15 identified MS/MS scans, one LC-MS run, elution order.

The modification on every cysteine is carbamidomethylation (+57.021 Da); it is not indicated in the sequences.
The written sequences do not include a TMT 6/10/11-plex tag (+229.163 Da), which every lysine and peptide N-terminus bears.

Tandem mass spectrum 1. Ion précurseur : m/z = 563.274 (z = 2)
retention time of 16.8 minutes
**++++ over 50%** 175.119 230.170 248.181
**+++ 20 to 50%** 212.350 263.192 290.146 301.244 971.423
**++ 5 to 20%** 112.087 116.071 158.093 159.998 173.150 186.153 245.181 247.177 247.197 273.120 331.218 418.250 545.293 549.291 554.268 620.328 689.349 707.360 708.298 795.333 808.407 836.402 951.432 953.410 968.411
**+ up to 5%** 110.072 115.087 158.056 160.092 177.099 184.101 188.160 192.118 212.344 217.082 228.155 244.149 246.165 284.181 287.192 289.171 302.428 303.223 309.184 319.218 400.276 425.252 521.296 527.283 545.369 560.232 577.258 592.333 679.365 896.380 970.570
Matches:
1) TSMASEDR, probability 99%
Theoretical neutral mass: 1124.5335 Da; Cleavages seen: 7 of 7; Precursor neutral mass: 1124.533 Da
Labelled peaks:
mz,ion
230.170,tag ion
175.119,y1
290.146,y2
620.328,b4
549.291,b3
707.360,b5
158.093,y1-17
795.333,y7
951.432,b7
418.250,b2
331.218,b1
554.268,precursor-18^2+
112.087,Imm-R-17
836.402,b6
273.120,y2-17
689.349,b5-18
808.407,a6
708.298,y6
592.333,a4
303.223,a1
521.296,a3
577.258,y5
560.232,y5-17
679.365,a5

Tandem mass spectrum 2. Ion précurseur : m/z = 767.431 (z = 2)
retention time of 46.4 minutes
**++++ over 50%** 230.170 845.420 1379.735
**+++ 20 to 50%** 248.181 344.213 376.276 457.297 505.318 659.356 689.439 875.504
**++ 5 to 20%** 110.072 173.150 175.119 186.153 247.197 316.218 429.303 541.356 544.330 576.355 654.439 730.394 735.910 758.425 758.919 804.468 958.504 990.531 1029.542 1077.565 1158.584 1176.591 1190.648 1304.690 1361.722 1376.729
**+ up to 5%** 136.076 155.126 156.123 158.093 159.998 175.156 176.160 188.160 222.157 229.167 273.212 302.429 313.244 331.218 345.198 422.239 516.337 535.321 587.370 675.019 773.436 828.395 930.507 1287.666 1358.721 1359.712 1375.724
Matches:
1) NLSDADLAEK, probability 99%
Theoretical neutral mass: 1532.8452 Da; Cleavages seen: 9 of 9; Precursor neutral mass: 1532.847 Da
Labelled peaks:
mz,ion
230.170,tag ion
845.420,b6
344.213,b1
376.276,y1
659.356,b4
689.439,y4
457.297,b2
875.504,y6
505.318,y2
958.504,b7
1077.565,y8
576.355,y3
429.303,a2
1158.584,b9
1029.542,b8
758.919,precursor-17^2+
544.330,b3
990.531,y7
316.218,a1
804.468,y5
758.425,precursor-18^2+
730.394,b5
1190.648,y9
930.507,a7
516.337,a3
828.395,b6-17

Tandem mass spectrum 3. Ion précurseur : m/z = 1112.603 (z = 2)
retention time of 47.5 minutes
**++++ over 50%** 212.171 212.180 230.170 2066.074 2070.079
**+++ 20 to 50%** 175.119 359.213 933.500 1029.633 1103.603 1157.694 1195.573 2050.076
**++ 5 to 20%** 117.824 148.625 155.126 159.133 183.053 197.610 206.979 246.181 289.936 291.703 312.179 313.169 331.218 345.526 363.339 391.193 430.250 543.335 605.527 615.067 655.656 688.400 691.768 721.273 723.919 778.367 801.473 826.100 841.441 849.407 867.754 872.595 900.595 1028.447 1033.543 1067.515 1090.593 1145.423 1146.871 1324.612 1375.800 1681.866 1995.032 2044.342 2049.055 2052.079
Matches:
1) EALKEQFAAATSQSER, probability 99%
Theoretical neutral mass: 2223.1901 Da; Cleavages seen: 10 of 15; Precursor neutral mass: 2223.191 Da
Labelled peaks:
mz,ion
230.170,tag ion
1103.603,precursor-18^2+
933.500,y15^2+
175.119,y1
359.213,b1
1195.573,y11
1029.633,b5
1157.694,b6
2050.076,b15
430.250,b2
723.919,b9^2+
1324.612,y12
1375.800,b8
1067.515,y10
900.595,b4
543.335,b3
841.441,y13^2+
849.407,y8
1681.866,y13
872.595,a4
688.400,b8^2+
778.367,y7
391.193,y3
331.218,a1

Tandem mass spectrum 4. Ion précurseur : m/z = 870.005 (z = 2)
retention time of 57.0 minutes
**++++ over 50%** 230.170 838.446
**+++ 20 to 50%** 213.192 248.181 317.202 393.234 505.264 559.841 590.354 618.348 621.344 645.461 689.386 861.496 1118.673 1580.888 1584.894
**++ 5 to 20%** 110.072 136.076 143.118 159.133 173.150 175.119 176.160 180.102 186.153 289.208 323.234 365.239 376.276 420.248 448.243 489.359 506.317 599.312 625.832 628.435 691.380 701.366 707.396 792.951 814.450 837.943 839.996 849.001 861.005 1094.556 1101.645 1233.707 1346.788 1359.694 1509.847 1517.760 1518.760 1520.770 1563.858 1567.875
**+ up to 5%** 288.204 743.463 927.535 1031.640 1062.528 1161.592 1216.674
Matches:
1) YLDSSALDRLK, probability 99%
Theoretical neutral mass: 1738.0031 Da; Cleavages seen: 7 of 10; Precursor neutral mass: 1737.995 Da
Labelled peaks:
mz,ion
230.170,tag ion
861.496,precursor-17^2+
645.461,y3
621.344,b3
1118.673,y8
393.234,b1
559.841,y8^2+
1094.556,b8
861.005,precursor-18^2+
1346.788,y10
365.239,a1
376.276,y1
1233.707,y9
1101.645,y8-17
506.317,b2
628.435,y3-17
625.832,b9^2+
136.076,Imm-Y
489.359,y2
1031.640,y7
743.463,y4-17
1216.674,y9-17

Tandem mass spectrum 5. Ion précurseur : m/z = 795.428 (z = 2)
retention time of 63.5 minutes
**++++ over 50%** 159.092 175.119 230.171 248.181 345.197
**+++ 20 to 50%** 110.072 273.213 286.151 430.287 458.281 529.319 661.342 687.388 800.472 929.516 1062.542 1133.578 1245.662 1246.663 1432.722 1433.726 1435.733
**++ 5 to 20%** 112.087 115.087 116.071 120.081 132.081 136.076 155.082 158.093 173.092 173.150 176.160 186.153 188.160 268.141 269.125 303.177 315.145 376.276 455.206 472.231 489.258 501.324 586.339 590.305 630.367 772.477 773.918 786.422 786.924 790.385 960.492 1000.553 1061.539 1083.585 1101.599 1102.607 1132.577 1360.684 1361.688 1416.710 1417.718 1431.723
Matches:
1) DLATGIEATWQR, probability 99%
Theoretical neutral mass: 1588.8412 Da; Cleavages seen: 11 of 11; Precursor neutral mass: 1588.841 Da
Labelled peaks:
mz,ion
345.197,b1
230.171,tag ion
175.119,y1
159.092,Imm-W
458.281,b2
687.388,b5
529.319,b3
661.342,y5
800.472,b6
929.516,b7
1245.662,y11
430.287,a2
1133.578,y10 iso1
286.151,y2-17
1062.542,y9 iso1
1132.577,y10
1061.539,y9
1000.553,b8
960.492,y8
158.093,y1-17
630.367,b4
112.087,Imm-R-17
472.231,y3-17
501.324,a3
1083.585,b9-18
790.385,y6
1101.599,b9
303.177,y2
489.258,y3
772.477,a6
315.145,internal-WQ
155.082,internal-AT-18
590.305,y4
786.422,precursor-18^2+
173.092,internal-AT

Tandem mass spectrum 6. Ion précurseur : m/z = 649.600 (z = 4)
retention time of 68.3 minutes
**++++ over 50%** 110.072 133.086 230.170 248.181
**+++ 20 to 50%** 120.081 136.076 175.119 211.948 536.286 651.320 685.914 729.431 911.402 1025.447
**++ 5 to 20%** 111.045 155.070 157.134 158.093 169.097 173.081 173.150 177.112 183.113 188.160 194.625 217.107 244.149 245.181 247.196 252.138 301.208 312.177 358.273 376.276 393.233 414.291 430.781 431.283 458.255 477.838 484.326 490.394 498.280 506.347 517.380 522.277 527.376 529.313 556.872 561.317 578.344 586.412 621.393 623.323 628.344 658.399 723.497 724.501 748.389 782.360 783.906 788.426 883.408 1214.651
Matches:
1) YEEMENLSEETGIKPVLR, probability 99%
Theoretical neutral mass: 2594.3667 Da; Cleavages seen: 14 of 17; Precursor neutral mass: 2594.371 Da
Labelled peaks:
mz,ion
230.170,tag ion
175.119,y1
729.431,y11^2+
651.320,b3
136.076,Imm-Y
911.402,b5
1025.447,b6
685.914,y10^2+
782.360,b4
621.393,y9^2+
506.347,y7^2+
556.872,y8^2+
522.277,b2
484.326,y4
158.093,y1-17
623.323,a3
393.233,b1
883.408,a5
477.838,y6^2+

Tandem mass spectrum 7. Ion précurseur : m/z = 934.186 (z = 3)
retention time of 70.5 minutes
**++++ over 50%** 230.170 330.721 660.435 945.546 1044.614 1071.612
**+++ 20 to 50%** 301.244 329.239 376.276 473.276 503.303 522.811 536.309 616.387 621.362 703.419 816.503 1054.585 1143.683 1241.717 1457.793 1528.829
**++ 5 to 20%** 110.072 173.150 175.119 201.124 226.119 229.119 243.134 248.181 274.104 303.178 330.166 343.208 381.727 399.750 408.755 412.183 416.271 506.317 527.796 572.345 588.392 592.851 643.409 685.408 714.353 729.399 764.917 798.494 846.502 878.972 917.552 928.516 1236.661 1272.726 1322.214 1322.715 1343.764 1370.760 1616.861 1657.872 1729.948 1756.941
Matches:
1) VSSLSLEVVEASEGLPQADQRK, probability 99%
Theoretical neutral mass: 2799.5384 Da; Cleavages seen: 18 of 21; Precursor neutral mass: 2799.536 Da
Labelled peaks:
mz,ion
945.546,b7
1071.612,y7
230.170,tag ion
330.721,y3^2+
1044.614,b8
660.435,y3
703.419,b5
536.309,y7^2+
816.503,b6
616.387,b4
329.239,b1
1241.717,y9
503.303,b3
301.244,a1
1528.829,y12
1143.683,b9
376.276,y1
621.362,y9^2+
1054.585,y7-17
1457.793,y11
685.408,b5-18
1657.872,y13
928.516,y15^2+
1272.726,b10
229.119,internal-EV
416.271,b2
1756.941,y14
764.917,y12^2+
1370.760,y10
1616.861,b14
527.796,y7-17^2+
201.124,internal-SL
243.134,internal-LE
798.494,b6-18
643.409,y3-17
330.166,internal-SLE
1343.764,b11
588.392,a4
226.119,internal-PQ
274.104,internal-SEG
1236.661,y21^2+
878.972,y14^2+
729.399,y11^2+
917.552,a7
1729.948,b15
846.502,y5
412.183,internal-PQAD
592.851,y8^2+

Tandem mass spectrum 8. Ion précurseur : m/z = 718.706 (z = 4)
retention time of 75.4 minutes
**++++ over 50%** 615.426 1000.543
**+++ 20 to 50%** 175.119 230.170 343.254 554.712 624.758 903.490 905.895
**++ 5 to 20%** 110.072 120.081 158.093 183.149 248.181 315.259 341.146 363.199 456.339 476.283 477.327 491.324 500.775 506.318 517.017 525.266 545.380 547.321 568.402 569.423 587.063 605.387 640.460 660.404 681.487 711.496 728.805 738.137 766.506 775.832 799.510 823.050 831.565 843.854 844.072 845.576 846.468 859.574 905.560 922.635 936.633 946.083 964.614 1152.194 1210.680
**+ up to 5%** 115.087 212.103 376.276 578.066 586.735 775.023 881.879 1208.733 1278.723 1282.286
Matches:
1) ILIAAGGRPIKLPIPGGELAITSR, probability 99%
Theoretical neutral mass: 2870.7839 Da; Cleavages seen: 17 of 23; Precursor neutral mass: 2870.795 Da
Labelled peaks:
mz,ion
1000.543,y10
624.758,b14^3+
230.170,tag ion
903.490,y9
343.254,b1
175.119,y1
554.712,b12^3+
491.324,b8^2+
738.137,b18^3+
587.063,b13^3+
1210.680,y12
456.339,b2
547.321,y5
775.832,b19^3+
660.404,y6
315.259,a1
500.775,y10^2+
799.510,b20^3+
569.423,b3
640.460,b4
936.633,b14^2+
946.083,y16^2+
831.565,b12^2+
341.146,internal-PGGE
846.468,y8
766.506,b11-17^2+
476.283,y4
525.266,internal-PGGELA
843.854,y23^3+
711.496,b5
568.402,internal-PIK
1152.194,y21^2+
823.050,b12-17^2+
681.487,internal-PIKL
363.199,y3
964.614,b8-17
158.093,y1-17
517.017,b11^3+
775.023,b11^2+
1208.733,y22^2+
212.103,internal-PGG

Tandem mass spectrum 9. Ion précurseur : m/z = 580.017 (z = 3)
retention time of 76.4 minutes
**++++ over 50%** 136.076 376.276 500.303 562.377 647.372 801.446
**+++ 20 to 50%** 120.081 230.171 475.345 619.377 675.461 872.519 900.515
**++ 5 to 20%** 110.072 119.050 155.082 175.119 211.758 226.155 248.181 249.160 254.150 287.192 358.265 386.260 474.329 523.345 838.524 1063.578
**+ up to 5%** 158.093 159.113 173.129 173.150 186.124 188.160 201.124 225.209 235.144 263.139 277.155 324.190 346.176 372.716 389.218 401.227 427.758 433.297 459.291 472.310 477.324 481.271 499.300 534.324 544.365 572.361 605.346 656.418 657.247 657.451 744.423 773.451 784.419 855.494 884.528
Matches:
1) GVNFPGVYLSVK, probability 99%
Theoretical neutral mass: 1737.0231 Da; Cleavages seen: 11 of 11; Precursor neutral mass: 1737.029 Da
Labelled peaks:
mz,ion
136.076,Imm-Y
562.377,y3
801.446,b6
647.372,b4
376.276,y1
500.303,b3
230.171,tag ion
900.515,b7
475.345,y2
619.377,a4
120.081,Imm-F
675.461,y4
872.519,a7
155.082,internal-PG
838.524,y5
249.160,internal-YL-28
386.260,b2
1063.578,b8
254.150,internal-PGV
358.265,a2
287.192,b1
544.365,y3-18
472.310,a3
277.155,internal-YL
773.451,a6
784.419,b6-17
201.124,internal-LS
744.423,b5
657.451,y4-18
235.144,internal-VY-28
263.139,internal-VY
173.129,internal-LS-28

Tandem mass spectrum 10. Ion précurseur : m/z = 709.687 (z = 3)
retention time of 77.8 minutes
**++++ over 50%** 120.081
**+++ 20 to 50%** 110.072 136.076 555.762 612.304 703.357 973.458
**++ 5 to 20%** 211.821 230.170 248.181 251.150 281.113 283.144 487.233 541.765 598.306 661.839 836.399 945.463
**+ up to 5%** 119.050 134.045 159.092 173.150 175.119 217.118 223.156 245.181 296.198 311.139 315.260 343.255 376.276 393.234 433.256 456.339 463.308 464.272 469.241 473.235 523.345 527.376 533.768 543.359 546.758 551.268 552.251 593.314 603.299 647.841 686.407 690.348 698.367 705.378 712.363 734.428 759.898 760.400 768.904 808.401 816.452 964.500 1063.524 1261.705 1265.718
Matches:
1) YAEDQHHLVTLFYFD, probability 99%
Theoretical neutral mass: 2126.0312 Da; Cleavages seen: 12 of 14; Precursor neutral mass: 2126.039 Da
Labelled peaks:
mz,ion
120.081,Imm-F
110.072,Imm-H
136.076,Imm-Y
555.762,b7^2+
703.357,b10-18^2+
973.458,b6
612.304,b8^2+
230.170,tag ion
836.399,b5
281.113,y2
661.839,b9^2+
283.144,internal-FY-28
487.233,b6^2+
945.463,a6
251.150,internal-HL
712.363,b10^2+
223.156,internal-HL-28
760.400,b11-18^2+ iso1
393.234,b1
311.139,internal-FY
768.904,b11^2+
759.898,b11-18^2+
808.401,a5
464.272,b2
134.045,y1
593.314,b3
546.758,b7-18^2+
603.299,b8-18^2+

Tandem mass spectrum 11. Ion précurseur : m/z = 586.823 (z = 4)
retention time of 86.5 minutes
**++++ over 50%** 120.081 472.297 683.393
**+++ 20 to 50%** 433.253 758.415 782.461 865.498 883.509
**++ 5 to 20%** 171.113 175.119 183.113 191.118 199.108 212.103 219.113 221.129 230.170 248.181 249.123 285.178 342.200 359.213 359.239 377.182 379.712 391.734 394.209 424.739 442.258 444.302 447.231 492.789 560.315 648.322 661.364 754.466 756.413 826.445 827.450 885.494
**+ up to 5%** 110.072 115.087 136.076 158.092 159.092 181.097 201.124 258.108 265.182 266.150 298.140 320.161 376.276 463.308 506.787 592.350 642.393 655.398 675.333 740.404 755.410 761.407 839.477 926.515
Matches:
1) EIPNVTFAADLSVPTINTGR, probability 99%
Theoretical neutral mass: 2343.2637 Da; Cleavages seen: 10 of 19; Precursor neutral mass: 2343.263 Da
Labelled peaks:
mz,ion
120.081,Imm-F
683.393,b4
472.297,b2
865.498,b6-18
758.415,y7
782.461,b5
883.509,b6
359.213,b1
175.119,y1
221.129,internal-TF-28
230.170,tag ion
661.364,y6
212.103,internal-PN
249.123,internal-TF
219.113,internal-FA
754.466,a5
183.113,internal-VT-18
560.315,y5
191.118,internal-FA-28
444.302,a2
447.231,y4
379.712,y7^2+
171.113,internal-PT-28
199.108,internal-PT
201.124,internal-VT
740.404,y7-18
158.092,y1-17
181.097,internal-PT-18
655.398,a4
320.161,internal-TFA
258.108,internal-AAD
839.477,y8-18

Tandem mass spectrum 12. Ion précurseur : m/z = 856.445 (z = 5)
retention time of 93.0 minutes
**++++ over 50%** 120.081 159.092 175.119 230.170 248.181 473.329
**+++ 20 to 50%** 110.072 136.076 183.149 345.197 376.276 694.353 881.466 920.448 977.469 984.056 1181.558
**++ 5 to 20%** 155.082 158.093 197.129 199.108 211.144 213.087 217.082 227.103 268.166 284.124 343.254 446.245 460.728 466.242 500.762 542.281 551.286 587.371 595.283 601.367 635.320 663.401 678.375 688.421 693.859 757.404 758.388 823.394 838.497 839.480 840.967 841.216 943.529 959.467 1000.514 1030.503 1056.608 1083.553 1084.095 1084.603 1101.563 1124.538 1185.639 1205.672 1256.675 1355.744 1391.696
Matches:
1) NTPGGTLETWVIIPRPHENVEAVFPIGFGPEVEQYR, probability 90%
Theoretical neutral mass: 4277.2112 Da; Cleavages seen: 11 of 35; Precursor neutral mass: 4277.189 Da
Labelled peaks:
mz,ion
120.081,Imm-F
230.170,tag ion
159.092,Imm-W
175.119,y1
183.149,internal-IP-28
1181.558,y10
136.076,Imm-Y
920.448,y7
977.469,y8
110.072,Imm-H
694.353,y5
460.728,y7^2+
268.166,internal-PIG
595.283,y4
155.082,internal-PG
1083.553,b9-17
227.103,internal-PE
211.144,internal-IP
757.404,b6
959.467,y8-18
1124.538,y9
823.394,y6
199.108,internal-TP
284.124,internal-GPE
466.242,y3
1391.696,y12
158.093,y1-17

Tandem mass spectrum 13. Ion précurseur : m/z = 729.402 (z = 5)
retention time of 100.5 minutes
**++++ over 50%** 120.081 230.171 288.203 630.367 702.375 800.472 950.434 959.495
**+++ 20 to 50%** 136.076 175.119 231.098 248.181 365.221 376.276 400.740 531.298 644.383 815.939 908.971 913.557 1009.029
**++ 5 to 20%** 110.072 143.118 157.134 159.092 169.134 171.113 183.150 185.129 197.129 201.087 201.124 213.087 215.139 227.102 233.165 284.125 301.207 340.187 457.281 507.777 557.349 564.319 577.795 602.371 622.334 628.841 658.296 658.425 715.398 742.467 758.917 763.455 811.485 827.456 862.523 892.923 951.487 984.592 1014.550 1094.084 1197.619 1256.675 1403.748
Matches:
1) AETVVALAETEIGLVTGENLFEINAHCKR, probability 99%
Theoretical neutral mass: 3641.9493 Da; Cleavages seen: 17 of 28; Precursor neutral mass: 3641.974 Da
Labelled peaks:
mz,ion
800.472,b6
630.367,b4
959.495,y14^2+
230.171,tag ion
120.081,Imm-F
702.375,y9^2+
175.119,y1
908.971,y13^2+
531.298,b3
231.098,internal-ET
815.939,y11^2+
913.557,b7
1009.029,y15^2+
171.113,internal-VA
628.841,y8^2+
110.072,Imm-H
201.124,internal-TV
758.917,y10^2+
143.118,internal-VA-28
1094.084,y17^2+
185.129,internal-AL
564.319,y7^2+
213.087,internal-ET-18
201.087,internal-AE
1014.550,y6
602.371,a4
157.134,internal-AL-28
1256.675,y8
1403.748,y9
507.777,y6^2+
301.207,b1
984.592,b8

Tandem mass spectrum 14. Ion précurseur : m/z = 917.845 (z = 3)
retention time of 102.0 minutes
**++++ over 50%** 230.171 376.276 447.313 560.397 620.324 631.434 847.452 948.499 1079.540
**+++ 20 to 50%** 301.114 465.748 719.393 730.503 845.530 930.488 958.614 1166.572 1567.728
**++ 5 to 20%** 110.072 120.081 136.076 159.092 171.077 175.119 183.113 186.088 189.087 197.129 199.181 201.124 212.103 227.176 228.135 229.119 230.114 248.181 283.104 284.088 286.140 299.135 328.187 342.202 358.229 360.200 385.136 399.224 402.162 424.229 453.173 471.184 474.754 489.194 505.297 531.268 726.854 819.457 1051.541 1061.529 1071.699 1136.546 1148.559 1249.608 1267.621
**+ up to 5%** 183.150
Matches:
1) QFDVQTMSTQGDIILDVALAK, probability 99%
Theoretical neutral mass: 2750.4930 Da; Cleavages seen: 18 of 20; Precursor neutral mass: 2750.513 Da
Labelled peaks:
mz,ion
376.276,y1
447.313,y2
847.452,b5
230.171,tag ion
560.397,y3
631.434,y4
620.324,b3
948.499,b6
1079.540,b7
719.393,b4
845.530,y6
958.614,y7
930.488,b6-18
730.503,y5
1166.572,b8
301.114,internal-QGD
1567.728,b12
286.140,internal-GDI
120.081,Imm-F
1071.699,y8
230.114,internal-QT
1061.529,b7-18
402.162,internal-TQGD
358.229,b1
212.103,internal-QT-18
1267.621,b9
1148.559,b8-18
342.202,internal-DII
1249.608,b9-18
399.224,internal-GDII
199.181,internal-II-28
229.119,internal-DI
227.176,internal-II
171.077,internal-ST-18
505.297,b2
228.135,internal-VQ
1051.541,a7
201.124,internal-DI-28
186.088,internal-QG
819.457,a5
328.187,internal-LDV
189.087,internal-ST

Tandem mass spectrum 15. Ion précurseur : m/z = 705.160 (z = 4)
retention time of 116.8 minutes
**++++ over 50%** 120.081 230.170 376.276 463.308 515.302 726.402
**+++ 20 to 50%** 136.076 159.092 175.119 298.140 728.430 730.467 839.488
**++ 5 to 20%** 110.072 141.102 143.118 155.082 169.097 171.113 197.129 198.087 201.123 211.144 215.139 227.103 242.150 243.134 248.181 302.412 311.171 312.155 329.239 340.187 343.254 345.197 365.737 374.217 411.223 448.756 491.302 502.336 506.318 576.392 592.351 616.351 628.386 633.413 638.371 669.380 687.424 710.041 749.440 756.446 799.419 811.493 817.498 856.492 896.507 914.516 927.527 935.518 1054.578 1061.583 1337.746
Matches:
1) LYYGIQSVLTLPAELAQPELLTR, probability 99%
Theoretical neutral mass: 2816.5891 Da; Cleavages seen: 12 of 22; Precursor neutral mass: 2816.611 Da
Labelled peaks:
mz,ion
230.170,tag ion
726.402,b4
136.076,Imm-Y
728.430,y6
298.140,internal-PAE
839.488,b5
175.119,y1
927.527,y8
506.318,b2
502.336,y4
669.380,b3
343.254,b1
1337.746,y12
411.223,internal-LPAE
340.187,internal-PEL
1054.578,b7
856.492,y7
811.493,a5

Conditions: The sample was prepared from Synechococcus elongatus PCC 7942 = FACHB-805. Acetone precipitation, TFE-assisted reduction/alkylation, trypsin/LysC digestion, C18 StageTip cleanup, TMT labelling and pooling; nanoLC C18 125-min gradient on Q Exactive HF-X, top-15 HCD DDA. Conditions of this sample: strain: PCC 7942; method: TMT labelling, nanoLC-MS/MS Q Exactive HF-X, HCD DDA; mixed conditions: uninduced, 2 h induced, 4 h induced degron system (3 replicates each). Digestion protease: trypsin.